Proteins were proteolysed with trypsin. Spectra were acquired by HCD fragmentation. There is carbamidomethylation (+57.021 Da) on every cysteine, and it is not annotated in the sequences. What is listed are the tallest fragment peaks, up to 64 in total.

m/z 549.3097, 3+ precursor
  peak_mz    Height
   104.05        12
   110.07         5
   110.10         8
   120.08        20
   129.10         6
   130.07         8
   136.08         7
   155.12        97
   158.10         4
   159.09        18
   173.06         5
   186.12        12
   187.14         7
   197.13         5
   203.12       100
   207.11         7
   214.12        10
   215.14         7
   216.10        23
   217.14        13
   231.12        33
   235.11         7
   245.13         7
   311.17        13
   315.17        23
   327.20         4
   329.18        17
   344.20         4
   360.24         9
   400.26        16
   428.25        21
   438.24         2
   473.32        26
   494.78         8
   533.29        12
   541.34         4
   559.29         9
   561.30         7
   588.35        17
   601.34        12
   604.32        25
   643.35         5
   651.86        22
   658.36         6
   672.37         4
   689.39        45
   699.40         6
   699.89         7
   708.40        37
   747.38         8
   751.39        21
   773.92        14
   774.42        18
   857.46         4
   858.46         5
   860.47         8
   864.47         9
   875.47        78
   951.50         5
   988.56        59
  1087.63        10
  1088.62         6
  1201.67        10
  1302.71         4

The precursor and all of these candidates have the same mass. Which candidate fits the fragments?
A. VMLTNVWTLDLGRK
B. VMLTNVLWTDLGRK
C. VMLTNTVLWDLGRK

Answer: B (VMLTNVLWTDLGRK). Matched b and y ion counts: 16 for A, 19 for B and 14 for C.

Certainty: 99%
Peak annotations:
360.24 y3 +GRK
473.32 y4 +L
588.35 y5 +D
689.39 y6 +T
875.47 y7 +W
438.24 y7++
988.56 y8 +L
494.78 y8++
1087.63 y9 +V
1201.67 y10 +N
601.34 y10++
1302.71 y11 +T
651.86 y11++
708.40 y12++ +L
773.92 y13++ +M
231.12 b2 +VM
344.20 b3 +L
559.29 b5 +TN
658.36 b6 +V
129.10 y1-H2O
672.37 y6-NH3
857.46 y7-H2O
643.35 y11-NH3++
699.40 y12-H2O++
699.89 y12-NH3++
203.12 a2
186.12 internal NV-CO
187.14 internal LT-CO
197.13 internal LT-H2O
214.12 internal NV
215.14 internal LT
216.10 internal TN
217.14 internal ML-CO
245.13 internal ML
311.17 internal LTN-H2O
315.17 internal TNV
327.20 internal NVL
329.18 internal LTN
428.25 internal LTNV
104.05 M immonium
159.09 W immonium
774.42 y13++ isotope